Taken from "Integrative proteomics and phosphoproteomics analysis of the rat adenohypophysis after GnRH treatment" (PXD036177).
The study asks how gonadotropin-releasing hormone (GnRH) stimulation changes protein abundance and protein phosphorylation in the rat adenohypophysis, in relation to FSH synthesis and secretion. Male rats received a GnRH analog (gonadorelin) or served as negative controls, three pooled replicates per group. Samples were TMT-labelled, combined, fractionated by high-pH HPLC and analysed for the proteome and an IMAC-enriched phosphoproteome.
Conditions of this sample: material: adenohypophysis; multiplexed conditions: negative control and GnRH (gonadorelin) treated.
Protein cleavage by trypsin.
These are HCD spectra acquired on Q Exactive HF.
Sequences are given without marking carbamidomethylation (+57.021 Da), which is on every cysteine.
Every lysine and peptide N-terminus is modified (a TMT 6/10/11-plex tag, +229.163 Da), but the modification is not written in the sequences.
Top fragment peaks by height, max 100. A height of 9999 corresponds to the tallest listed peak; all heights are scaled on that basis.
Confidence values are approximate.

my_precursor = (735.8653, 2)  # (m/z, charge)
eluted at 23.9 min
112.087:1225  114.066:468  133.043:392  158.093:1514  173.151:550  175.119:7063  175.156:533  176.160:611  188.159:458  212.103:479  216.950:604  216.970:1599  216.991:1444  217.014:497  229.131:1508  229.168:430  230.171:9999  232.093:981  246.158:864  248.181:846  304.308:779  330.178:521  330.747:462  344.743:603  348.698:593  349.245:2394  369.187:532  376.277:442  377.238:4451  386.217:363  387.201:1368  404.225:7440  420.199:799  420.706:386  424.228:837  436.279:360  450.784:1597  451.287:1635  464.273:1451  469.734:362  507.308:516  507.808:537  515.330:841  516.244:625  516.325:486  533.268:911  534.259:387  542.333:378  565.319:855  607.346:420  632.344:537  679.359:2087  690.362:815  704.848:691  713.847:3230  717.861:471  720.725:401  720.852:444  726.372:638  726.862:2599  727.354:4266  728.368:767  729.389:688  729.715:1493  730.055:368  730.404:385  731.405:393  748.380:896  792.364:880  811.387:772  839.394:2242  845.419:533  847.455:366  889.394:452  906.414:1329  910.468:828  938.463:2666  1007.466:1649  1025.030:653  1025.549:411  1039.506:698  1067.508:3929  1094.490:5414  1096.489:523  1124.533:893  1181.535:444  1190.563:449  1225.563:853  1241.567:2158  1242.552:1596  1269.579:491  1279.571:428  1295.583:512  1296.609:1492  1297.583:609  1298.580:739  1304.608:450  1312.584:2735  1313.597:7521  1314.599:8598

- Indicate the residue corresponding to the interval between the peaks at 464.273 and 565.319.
  A difference of 101.046 is observed; it matches threonine (T), residue mass 101.048.

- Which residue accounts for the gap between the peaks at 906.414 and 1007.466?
  Gap: 101.052 | Match: threonine (T) | Residue mass: 101.048

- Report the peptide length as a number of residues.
  A total of 11 residues.

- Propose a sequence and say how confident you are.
  1) FSTNCVEGTAR (99%)

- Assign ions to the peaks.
  230.171 (cleaved tag), 404.225 (y4), 175.119 (y1), 1094.490 (y10), 377.238 (b1), 727.354 (precursor-NH3++), 1067.508 (b7), 938.463 (b6), 726.862 (precursor-H2O++), 349.245 (a1), 839.394 (b5), 679.359 (b4), 1007.466 (y9), 158.093 (y1-NH3), 229.131 (y2-NH3), 1296.609 (b10), 464.273 (b2), 387.201 (y4-NH3), 906.414 (y8), 112.087 (imm R-NH3), 533.268 (y5), 1124.533 (b8), 792.364 (y7), 246.158 (y2), 565.319 (b3), 1225.563 (b9), 910.468 (a6), 1039.506 (a7), 516.244 (y5-NH3), 632.344 (y6), 330.178 (y3-NH3), 889.394 (y8-NH3), 1279.571 (b10-NH3), 133.043 (imm C(cam)), 386.217 (y4-H2O), 436.279 (a2)

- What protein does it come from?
  Sodium/potassium-transporting ATPase subunit alpha-1 (Atp1a1, P06685), residues 245 to 255 (not unique: other genes encoding it, 4).

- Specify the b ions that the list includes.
  b1, b2, b3, b4, b5, b6, b7, b8, b9 and b10.

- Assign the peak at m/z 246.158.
  That peak, m/z 246.158, is y2: the last 2 residues (AR), charge 1+.

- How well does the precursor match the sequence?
  Against the calculated m/z of 735.8641, the error is +1.7 ppm.